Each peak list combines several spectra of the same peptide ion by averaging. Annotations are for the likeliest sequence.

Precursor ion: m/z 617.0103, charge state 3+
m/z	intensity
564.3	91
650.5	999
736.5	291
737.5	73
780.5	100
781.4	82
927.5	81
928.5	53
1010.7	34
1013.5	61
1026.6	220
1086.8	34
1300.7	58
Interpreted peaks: 736.5 (y4) | 1026.6 (b7) | 650.5 (b10^2) | 737.5 (y4 M+1)
What it could be:
- [iTRAQ8plex]-FASSLSESGEVK[iTRAQ8plex] (tentative, 60%)

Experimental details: Taxonomy: Arabidopsis thaliana. Fragmented using CID. Fragment tolerance: 0.5 m/z.